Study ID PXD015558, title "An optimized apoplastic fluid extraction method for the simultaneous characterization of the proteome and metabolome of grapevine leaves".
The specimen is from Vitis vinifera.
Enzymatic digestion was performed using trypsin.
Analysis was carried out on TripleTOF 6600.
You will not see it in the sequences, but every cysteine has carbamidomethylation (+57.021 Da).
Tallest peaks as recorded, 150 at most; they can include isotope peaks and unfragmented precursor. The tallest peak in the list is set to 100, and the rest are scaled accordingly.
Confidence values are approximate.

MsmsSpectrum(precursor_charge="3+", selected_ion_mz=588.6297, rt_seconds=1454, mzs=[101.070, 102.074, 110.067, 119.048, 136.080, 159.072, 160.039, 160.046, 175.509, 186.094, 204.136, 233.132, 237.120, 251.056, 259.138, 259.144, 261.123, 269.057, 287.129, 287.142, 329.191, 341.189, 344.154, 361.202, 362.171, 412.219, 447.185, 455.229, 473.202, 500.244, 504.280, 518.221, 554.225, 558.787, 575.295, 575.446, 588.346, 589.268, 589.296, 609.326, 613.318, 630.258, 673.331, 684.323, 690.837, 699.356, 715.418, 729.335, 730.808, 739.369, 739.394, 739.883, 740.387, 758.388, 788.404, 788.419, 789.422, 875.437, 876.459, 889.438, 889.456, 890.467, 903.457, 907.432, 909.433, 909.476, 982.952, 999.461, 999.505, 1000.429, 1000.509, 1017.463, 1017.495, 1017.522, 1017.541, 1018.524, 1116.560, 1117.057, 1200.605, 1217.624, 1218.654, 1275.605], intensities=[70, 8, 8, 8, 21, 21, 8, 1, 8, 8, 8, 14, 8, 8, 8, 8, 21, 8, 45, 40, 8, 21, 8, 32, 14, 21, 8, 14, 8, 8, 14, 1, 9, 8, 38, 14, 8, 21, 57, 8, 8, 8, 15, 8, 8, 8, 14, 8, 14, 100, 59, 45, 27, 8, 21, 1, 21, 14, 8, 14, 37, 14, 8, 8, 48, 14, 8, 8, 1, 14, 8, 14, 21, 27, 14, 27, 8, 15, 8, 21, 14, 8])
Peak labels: y2 at 204.136, y3 at 341.189, y4 at 412.219, y5 at 575.295, y7 at 788.404, y8 at 889.456, y9 at 1017.522, y10 at 1116.560, y10++ at 558.787, y11 at 1217.624, y11++ at 609.326, y12++ at 690.837, y13++ at 739.369, b2 at 159.072, b3 at 287.129, b8 at 875.437, y9-H2O at 999.505, y9-NH3 at 1000.509, y9-H2O++ at 500.244, y11-NH3 at 1200.605, b7-H2O at 729.335, a3 at 259.138, internal QTN at 344.154, internal PYT at 362.171, internal PYTVQ at 589.296, imm. Q at 101.070, imm. Q M+1 at 102.074, y13++ M+1 at 739.883, y13++ M+2 at 740.387, y8 M+1 at 890.467, y9 M+1 at 1018.524
Candidate sequences:
  TGQPYTVQTNVYAHGK | 99%
Taxon: Vitis vinifera
Precursor neutral mass: 1762.867 Da
Stretches of unproven order: T1-G2, N10-V11, G15-K16